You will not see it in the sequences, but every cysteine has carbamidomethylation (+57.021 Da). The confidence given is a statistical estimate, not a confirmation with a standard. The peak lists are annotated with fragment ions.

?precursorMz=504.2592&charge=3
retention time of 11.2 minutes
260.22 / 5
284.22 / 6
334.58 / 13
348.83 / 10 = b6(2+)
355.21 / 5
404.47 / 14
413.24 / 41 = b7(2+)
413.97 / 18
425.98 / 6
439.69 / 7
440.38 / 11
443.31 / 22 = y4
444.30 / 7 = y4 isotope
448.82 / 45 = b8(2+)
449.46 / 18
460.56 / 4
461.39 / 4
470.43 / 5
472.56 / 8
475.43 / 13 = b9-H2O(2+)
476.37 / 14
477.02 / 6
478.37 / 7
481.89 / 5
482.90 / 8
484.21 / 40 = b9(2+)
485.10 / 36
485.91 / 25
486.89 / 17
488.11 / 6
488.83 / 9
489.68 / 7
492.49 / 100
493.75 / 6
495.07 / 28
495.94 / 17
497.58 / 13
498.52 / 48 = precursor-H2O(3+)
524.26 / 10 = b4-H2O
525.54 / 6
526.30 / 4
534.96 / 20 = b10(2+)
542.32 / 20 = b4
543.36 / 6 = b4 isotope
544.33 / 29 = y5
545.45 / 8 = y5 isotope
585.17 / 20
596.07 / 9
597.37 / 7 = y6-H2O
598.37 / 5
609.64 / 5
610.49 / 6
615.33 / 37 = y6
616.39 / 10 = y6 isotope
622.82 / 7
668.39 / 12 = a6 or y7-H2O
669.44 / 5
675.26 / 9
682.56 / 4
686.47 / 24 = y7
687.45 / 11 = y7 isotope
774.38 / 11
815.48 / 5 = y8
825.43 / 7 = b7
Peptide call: ERQQPGEAATPQAK - 0.99
Modified residues: none
Elemental formula: C62H103N21O23
Calculated monoisotopic mass: 1509.7536 Da
Precursor mass error: +1.5 ppm
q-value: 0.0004
Measured neutral mass: 1509.756 Da
Order taken from the database: E1-Q4, P5-G6, P11-K14

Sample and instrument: Sample details: run type: standard; material: synthetic tryptic peptide pool. The spectra come from Orbitrap Fusion ETD, and fragmentation was by CID. Fragment masses are of low resolution, good to about 0.5 m/z. Source: synthetic peptides.